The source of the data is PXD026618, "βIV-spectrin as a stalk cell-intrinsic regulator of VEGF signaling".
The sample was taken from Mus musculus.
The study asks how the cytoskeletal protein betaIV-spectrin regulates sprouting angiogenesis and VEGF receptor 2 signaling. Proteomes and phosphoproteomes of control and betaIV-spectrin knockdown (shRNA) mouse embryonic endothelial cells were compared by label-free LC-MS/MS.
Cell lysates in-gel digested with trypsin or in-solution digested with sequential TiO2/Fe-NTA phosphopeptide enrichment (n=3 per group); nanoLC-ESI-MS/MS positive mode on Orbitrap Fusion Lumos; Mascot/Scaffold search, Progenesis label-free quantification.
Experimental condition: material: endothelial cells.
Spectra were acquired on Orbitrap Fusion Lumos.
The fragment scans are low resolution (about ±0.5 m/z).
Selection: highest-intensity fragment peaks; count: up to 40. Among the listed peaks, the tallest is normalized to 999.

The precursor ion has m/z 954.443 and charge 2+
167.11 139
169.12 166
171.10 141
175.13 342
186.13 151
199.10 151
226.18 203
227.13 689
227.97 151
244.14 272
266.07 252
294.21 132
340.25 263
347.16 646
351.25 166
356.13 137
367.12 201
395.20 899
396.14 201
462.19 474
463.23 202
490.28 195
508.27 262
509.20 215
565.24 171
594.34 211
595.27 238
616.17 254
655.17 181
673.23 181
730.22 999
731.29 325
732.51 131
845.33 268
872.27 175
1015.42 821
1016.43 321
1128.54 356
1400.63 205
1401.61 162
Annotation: 175.13 -> y1, 347.16 -> y3, 462.19 -> y4, 616.17 -> y6, 673.23 -> y7, 730.22 -> y8, 845.33 -> y9, 1015.42 -> y11, 1128.54 -> y12, 1400.63 -> y15, 169.12 -> b2, 266.07 -> b3, 395.20 -> b4, 508.27 -> b5, 565.24 -> b6, 655.17 -> y7-H2O, 490.28 -> b5-H2O, 367.12 -> a4, 396.14 -> b4 13C, 463.23 -> y4 13C, 731.29 -> y8 13C, 1016.43 -> y11 13C, 1401.61 -> y15 13C
Candidate peptides:
  (-17.03)-QGPELGSQLGLDGGPGDGDR | high, 99%
Mods: cyclisation to pyroglutamate on the N-terminus
Backbone bonds with an ion: 14 of 19
Taxon: Mus musculus
Stretches of unproven order: Q1-G2, S7-Q8, G10-L11, P15-G16, G18-D19